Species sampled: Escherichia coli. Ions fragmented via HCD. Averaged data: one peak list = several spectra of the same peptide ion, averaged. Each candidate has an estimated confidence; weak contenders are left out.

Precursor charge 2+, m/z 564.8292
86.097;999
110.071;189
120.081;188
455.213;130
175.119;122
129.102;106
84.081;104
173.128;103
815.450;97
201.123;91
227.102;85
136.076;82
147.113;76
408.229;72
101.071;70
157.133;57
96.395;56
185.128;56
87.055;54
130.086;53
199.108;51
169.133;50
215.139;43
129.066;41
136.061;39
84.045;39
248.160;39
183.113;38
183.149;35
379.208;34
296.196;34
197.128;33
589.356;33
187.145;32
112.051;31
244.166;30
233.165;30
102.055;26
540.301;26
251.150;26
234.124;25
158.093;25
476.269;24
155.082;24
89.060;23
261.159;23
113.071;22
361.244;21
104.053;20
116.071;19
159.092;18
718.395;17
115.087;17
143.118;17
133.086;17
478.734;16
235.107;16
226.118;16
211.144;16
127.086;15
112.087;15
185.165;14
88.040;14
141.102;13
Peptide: LSLPELDITK
Match probability: 0.99
Also possible: n/a
Mods: none; Elemental formula: C51H89N11O17; Monoisotopic mass: 1127.6438 Da; Bonds covered: 8 of 9
Identified fragments: y1+ (147.113), y2+ (248.160), y3+ (361.244), y4+ (476.269), y5+ (589.356), y6+ (718.395), y7+ (815.450), y7++ (408.229), b2+ (201.123), b5+ (540.301), y1-H2O+ (129.102), y1-NH3+ (130.086), b2-H2O+ (183.113), b3-H2O+ (296.196), a2+ (173.128), internal LP-CO (183.149), internal IT-CO (187.145), internal IT-H2O (197.128), internal PE-CO (199.108), internal LP (211.144), internal IT (215.139), internal PE (227.102), internal PELD (455.213), immonium E-H2O (84.045), immonium K-NH3 (84.081), immonium L/I (86.097), immonium D (88.040), immonium E (102.055)